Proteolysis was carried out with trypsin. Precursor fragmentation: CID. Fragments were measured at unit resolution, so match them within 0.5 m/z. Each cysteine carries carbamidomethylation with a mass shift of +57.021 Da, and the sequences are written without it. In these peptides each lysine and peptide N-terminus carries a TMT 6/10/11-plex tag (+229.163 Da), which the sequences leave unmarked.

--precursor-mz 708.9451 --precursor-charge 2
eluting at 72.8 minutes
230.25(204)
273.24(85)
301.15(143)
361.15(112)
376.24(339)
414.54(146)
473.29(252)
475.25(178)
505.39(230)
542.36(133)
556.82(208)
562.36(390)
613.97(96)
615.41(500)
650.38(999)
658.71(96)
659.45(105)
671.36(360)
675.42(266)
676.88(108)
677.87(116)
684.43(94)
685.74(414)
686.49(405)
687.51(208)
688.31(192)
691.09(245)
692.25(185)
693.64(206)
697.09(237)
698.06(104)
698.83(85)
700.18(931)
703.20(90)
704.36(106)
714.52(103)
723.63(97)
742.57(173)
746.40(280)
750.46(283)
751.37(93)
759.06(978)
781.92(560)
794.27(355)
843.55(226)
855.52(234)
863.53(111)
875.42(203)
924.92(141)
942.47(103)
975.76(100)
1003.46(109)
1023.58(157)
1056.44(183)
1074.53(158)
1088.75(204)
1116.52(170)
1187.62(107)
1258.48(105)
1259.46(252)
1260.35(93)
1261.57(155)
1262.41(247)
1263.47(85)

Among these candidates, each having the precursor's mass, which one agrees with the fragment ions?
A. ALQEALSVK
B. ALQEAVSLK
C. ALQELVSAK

Answer: A
Matched b and y ions per candidate: 15 for A, 11 for B and 9 for C.

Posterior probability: 0.99
Fragment ions:
a1	273.24
b1	301.15
y1	376.24
y2	475.25
b3	542.36
y3	562.36
b4	671.36
y4	675.42
p-H2O²⁺	700.18
y5	746.40
b6	855.52
y6	875.42
b7	942.47
y7	1003.46
b8-H2O	1023.58
y8	1116.52